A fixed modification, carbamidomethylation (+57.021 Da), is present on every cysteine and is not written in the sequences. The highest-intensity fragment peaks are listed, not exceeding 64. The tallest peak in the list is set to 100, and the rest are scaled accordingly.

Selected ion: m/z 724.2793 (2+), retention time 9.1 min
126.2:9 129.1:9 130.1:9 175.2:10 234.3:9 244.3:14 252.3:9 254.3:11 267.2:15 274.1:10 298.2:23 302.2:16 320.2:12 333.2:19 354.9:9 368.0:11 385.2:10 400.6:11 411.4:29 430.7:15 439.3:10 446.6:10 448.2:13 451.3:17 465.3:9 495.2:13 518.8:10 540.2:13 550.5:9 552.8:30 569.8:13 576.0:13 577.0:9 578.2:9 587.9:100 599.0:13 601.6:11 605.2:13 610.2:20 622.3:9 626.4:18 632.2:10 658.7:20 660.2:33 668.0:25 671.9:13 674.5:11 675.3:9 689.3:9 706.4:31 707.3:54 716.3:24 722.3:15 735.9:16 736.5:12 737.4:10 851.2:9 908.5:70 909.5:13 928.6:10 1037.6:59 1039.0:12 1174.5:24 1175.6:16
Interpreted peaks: 175.2 = y1, 736.5 = y6, 908.5 = y8, 1037.6 = y9, 1174.5 = y10, 587.9 = y10++, 668.0 = y11++, 274.1 = b2, 411.4 = b3, 540.2 = b4, 244.3 = y2-H2O, 909.5 = y8 isotope, 1175.6 = y10 isotope
Candidate: LCHEGDCGPCSR (high, 99%)
Precursor mass error: +0.1 ppm
Bonds covered: 6 of 11
Species: Homo sapiens
Measured neutral mass: 1446.544 Da
Stretches of unproven order: G5-D6, C7-S11

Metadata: Species in the dataset: Homo sapiens and Human coronavirus OC43. Sample conditions: strain: HEK293; material: cells. Protein digestion was performed with trypsin. The measurements used Orbitrap Fusion Lumos as the mass spectrometer and HCD for fragmentation. Fragment tolerance: 0.5 m/z.